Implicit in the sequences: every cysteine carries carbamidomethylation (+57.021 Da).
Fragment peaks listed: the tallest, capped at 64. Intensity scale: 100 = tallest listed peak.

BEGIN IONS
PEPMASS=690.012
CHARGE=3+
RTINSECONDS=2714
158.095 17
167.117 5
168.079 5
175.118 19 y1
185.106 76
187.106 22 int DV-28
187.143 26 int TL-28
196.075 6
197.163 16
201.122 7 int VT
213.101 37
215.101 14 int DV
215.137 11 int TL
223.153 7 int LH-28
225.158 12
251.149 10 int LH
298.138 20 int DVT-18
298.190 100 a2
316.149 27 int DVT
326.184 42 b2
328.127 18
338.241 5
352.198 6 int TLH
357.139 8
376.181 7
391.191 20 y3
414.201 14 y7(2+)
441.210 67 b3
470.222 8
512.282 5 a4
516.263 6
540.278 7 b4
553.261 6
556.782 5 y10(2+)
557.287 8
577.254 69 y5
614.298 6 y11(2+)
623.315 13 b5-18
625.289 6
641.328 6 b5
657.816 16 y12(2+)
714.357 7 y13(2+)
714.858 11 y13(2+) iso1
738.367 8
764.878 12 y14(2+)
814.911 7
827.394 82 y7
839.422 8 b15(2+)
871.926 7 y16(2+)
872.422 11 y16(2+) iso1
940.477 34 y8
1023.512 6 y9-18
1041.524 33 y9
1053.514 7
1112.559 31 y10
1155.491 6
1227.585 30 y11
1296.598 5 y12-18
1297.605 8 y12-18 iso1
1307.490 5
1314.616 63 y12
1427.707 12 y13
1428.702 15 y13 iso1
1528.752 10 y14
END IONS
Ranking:
1) [Delta:H(2)C(2)]-IWDVTLSDATLHIGESER [80%]
2) something else [20%]
Measured neutral mass: 2067.014 Da

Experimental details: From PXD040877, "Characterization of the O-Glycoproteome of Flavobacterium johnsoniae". Taxon: Flavobacterium johnsoniae UW101. Recorded for this sample: strain: UW101; material: soluble fraction; extract: SDS-PAGE gel bands, trypsin digest. Digested with trypsin. Mass spectrometer used: Orbitrap Fusion Lumos.